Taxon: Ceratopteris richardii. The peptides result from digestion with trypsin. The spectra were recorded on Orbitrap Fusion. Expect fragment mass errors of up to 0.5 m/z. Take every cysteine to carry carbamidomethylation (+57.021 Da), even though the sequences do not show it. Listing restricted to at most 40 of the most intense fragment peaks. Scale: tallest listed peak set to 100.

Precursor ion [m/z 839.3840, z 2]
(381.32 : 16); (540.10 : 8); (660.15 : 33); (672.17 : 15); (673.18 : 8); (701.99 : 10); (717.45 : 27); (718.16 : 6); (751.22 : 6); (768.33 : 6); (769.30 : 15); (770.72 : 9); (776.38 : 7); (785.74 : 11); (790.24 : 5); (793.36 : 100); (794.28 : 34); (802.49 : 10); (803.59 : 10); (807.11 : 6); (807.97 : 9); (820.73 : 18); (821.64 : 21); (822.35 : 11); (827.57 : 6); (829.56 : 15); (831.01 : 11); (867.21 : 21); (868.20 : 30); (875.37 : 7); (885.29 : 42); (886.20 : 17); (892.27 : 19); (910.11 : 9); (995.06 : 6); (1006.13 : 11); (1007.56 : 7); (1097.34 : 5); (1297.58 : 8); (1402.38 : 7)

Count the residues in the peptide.
15 residues in total.

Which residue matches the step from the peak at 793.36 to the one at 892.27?
The separation is 98.91, consistent with valine (V) at residue mass 99.07.

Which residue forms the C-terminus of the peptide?
It is lysine (K).

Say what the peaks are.
y3 +FSK = 381.32, y7 = 793.36, y8 +V = 892.27, y12^2 = 660.15, y13^2 +D = 717.45, b6 = 672.17, b8 +NV = 885.29, b10 +PD = 1097.34, b12 +TV = 1297.58, y7-NH3 = 776.38, y8-NH3 = 875.37, b5-H2O = 540.10, b7-H2O = 768.33, b7-NH3 = 769.30, b8-H2O = 867.21, b8-NH3 = 868.20, b6+i = 673.18, y7+i = 794.28, b8+i = 886.20

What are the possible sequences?
  EDDPTNNVPDTVFSK (confidence 0.99)

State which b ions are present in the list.
b6, b8, b10 and b12.

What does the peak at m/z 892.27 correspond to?
m/z 892.27 = y8; the last 8 residues (VPDTVFSK), charge 1+.

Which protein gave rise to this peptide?
phenylalanine--tRNA ligase (KP509_07G024500, A0A8T2UGM6), residues 78 to 92.